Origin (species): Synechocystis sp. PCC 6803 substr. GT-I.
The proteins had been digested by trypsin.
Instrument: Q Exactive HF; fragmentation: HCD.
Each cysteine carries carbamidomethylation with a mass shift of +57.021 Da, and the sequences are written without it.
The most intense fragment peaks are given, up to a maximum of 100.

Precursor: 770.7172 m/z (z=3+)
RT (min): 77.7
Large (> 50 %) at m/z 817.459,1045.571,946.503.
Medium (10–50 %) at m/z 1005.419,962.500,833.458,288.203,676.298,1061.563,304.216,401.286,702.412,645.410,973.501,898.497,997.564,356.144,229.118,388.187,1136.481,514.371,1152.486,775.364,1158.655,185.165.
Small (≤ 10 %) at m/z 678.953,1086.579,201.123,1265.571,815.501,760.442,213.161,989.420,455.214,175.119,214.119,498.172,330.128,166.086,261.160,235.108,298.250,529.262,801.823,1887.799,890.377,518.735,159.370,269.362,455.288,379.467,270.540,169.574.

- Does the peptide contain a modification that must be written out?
  Yes. Modification(s): oxidation on M2.

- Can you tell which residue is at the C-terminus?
  R (arginine).

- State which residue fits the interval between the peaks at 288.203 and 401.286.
  The interval measures 113.083 and matches leucine or isoleucine (L/I), residue mass 113.084.

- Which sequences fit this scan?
    VM(ox)SNDLVDDFIVEGDMLILR - 0.99

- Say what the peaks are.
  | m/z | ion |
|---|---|
| 175.119 | y1 |
| 185.165 | internal-LV-CO |
| 201.123 | internal-DL-CO |
| 213.161 | internal-LV |
| 229.118 | internal-DL |
| 261.160 | internal-FI |
| 288.203 | y2 |
| 330.128 | internal-VDD |
| 401.286 | y3 |
| 514.371 | y4 |
| 645.410 | y5 |
| 676.298 | b6 |
| 760.442 | y6 |
| 775.364 | b7 |
| 817.459 | y7 |
| 946.503 | y8 |
| 1005.419 | b9 |
| 1045.571 | y9 |
| 1152.486 | b10 |
| 1158.655 | y10 |
| 1265.571 | b11 |

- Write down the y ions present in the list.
  y1, y2, y3, y4, y5, y6, y7, y8, y9 and y10.

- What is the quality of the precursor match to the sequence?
  The calculated m/z comes out at 770.7167, for an error of +0.6 ppm.